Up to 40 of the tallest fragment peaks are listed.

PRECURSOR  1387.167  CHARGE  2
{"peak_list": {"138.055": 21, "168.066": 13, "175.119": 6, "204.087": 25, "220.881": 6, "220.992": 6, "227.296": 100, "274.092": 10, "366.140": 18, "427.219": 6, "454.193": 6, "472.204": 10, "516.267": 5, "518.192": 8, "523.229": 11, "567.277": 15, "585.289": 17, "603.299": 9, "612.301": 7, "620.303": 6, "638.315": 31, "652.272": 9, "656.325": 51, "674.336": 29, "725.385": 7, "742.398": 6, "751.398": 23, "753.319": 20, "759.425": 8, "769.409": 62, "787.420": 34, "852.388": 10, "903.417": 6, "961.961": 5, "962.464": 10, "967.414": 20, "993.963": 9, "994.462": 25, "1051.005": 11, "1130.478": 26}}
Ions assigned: 175.12 y1 +R, 523.23 y4 +NSM[Oxidation], 652.27 y5 +E, 753.32 y6 +T, 852.39 y7 +V, 967.41 y8 +D, 1130.48 y9 +Y, 993.96 y17 2+, 603.30 b6, 674.34 b7 +A, 787.42 b8 +L, 903.42 y8-CH4SO, 961.96 y17-CH4SO 2+, 472.20 b5-H2O, 585.29 b6-H2O, 656.33 b7-H2O, 769.41 b8-H2O, 759.43 a8, 518.19 int(PM[Oxidation]ASD), 962.46 y17-CH4SO 2+ 13C
Top hit: GTETTLALPM[Oxidation]ASDLLLYDVTENSM[Oxidation]R, probability 0.90
Mods: oxidation on M10 and oxidation on M24; Molecular formula: C117H193N29O44S2; Explained intensity: 51%; Bonds covered: 10 of 24; Source protein: Collagen alpha-1(XIV) chain (COL14A1, Q05707); Measured neutral mass: 2772.319 Da; Residues the ladder does not order: G1-L6, P9-L16, N22-M24

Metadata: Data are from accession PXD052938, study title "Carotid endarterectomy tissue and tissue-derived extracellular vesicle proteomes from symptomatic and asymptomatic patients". Organism(s): Homo sapiens. Tissue was pulverised and extracted in RIPA buffer. EVs were isolated by collagenase digestion, size exclusion chromatography and density gradient ultracentrifugation. Digestion used the PreOmics iST kit (Lys-C/trypsin). Label-free LC-MS/MS was run on an Orbitrap Exploris 480. Cleaved with trypsin. The mass spectrometer used was Orbitrap Exploris 480, with HCD as the fragmentation method.